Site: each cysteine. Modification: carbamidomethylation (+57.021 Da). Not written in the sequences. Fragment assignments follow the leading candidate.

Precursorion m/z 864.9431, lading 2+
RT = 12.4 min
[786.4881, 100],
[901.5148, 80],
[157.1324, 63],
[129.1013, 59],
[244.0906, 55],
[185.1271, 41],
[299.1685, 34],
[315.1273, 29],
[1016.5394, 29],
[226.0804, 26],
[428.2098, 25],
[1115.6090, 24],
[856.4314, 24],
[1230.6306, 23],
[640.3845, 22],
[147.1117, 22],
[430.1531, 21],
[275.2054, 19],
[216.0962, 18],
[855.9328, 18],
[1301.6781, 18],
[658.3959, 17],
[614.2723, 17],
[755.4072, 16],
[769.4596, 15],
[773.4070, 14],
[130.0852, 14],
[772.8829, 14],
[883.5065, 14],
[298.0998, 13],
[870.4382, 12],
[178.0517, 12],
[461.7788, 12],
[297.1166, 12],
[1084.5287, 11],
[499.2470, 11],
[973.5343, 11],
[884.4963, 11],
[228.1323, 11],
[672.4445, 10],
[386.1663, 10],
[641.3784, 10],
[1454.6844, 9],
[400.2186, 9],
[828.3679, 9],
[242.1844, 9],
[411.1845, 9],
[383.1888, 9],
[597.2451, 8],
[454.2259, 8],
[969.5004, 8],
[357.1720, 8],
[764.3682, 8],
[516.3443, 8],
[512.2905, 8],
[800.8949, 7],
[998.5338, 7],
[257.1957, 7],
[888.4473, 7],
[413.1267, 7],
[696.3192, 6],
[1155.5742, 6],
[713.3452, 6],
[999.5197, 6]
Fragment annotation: y1-H2O = 129.1013 | y1-NH3 = 130.0852 | y1 = 147.1117 | a2 = 157.1324 | b2 = 185.1271 | NE-CO internal = 216.0962 | NE-H2O internal = 226.0804 | LN internal = 228.1323 | LK internal = 242.1844 | NE internal = 244.0906 | y2-H2O = 257.1957 | y2 = 275.2054 | NEA-H2O internal = 297.1166 | b3 = 299.1685 | NEA internal = 315.1273 | LNE internal = 357.1720 | a4 = 400.2186 | b4-NH3 = 411.1845 | b4 = 428.2098 | NEAD internal = 430.1531 | b5 = 499.2470 | y5 = 516.3443 | b6-NH3 = 597.2451 | b6 = 614.2723 | y6 = 672.4445 | b7-NH3 = 696.3192 | b7 = 713.3452 | y14-NH3++ = 764.3682 | y7-NH3 = 769.4596 | y14++ = 772.8829 | y7 = 786.4881 | b8 = 828.3679 | p-H2O++ = 855.9328 | p-NH3++ = 856.4314 | y8-NH3 = 884.4963 | y8 = 901.5148 | y9-H2O = 998.5338 | y9-NH3 = 999.5197 | y9 = 1016.5394 | y10 = 1115.6090 | y11 = 1230.6306 | y12 = 1301.6781 | b14 = 1454.6844
Likeliest peptide: ALNEADVDN[Deamidated]NRGALKK
Estimated probability: 98%
Modifications: deamidation on N9
Formula: C71H121N23O27
Matched intensity: 80%
Backbone bonds with an ion: 12 of 15
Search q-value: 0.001
From protein: Small ribosomal subunit protein uS9 (rpsI, Q53875)

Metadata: Material from Streptomyces coelicolor A3(2) was analysed. Recorded for this sample: strain: A3(2); material: 70S ribosome fraction; genotype: wild type; treatment: untreated. The proteins underwent trypsin digestion. Fragmentation by HCD; spectra measured on Q Exactive.